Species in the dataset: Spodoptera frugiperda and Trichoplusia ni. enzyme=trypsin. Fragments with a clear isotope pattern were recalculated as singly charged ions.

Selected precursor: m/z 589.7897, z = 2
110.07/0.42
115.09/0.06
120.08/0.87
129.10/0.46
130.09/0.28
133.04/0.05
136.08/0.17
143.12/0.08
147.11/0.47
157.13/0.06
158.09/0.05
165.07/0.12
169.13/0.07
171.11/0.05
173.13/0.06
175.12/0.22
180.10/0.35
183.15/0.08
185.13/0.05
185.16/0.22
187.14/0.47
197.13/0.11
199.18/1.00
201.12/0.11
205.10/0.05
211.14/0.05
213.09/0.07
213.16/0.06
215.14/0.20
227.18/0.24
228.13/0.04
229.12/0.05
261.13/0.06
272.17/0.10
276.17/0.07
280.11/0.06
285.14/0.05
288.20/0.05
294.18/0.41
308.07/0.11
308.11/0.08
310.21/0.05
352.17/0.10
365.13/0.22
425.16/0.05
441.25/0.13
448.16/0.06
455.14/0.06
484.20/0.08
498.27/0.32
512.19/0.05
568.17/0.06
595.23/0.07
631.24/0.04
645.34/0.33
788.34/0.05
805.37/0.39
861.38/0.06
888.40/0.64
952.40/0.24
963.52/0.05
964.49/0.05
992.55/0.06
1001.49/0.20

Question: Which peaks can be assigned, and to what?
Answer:
147.11: y1 +K
294.18: y2 +F
441.25: y3 +F
498.27: y4 +G
645.34: y5 +F
805.37: y6 +C[Carbamidomethyl]
952.40: y7 +M[Oxidation]
227.18: b2 +LL
129.10: y1-H2O
130.09: y1-NH3
276.17: y2-H2O
788.34: y6-NH3
888.40: y7-CH4SO
1001.49: y8-CH4SO
310.21: b3-CH4SO
199.18: a2
205.10: FG internal
261.13: LM[Oxidation] internal
280.11: C[Carbamidomethyl]F-CO internal
308.07: M[Oxidation]C[Carbamidomethyl] internal
308.11: C[Carbamidomethyl]F internal
352.17: FGF internal
365.13: C[Carbamidomethyl]FG internal
455.14: M[Oxidation]C[Carbamidomethyl]F internal
120.08: imm(F)
133.04: imm(C(cam))

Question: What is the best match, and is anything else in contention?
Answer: LLM[Oxidation]C[Carbamidomethyl]FGFFK [99%]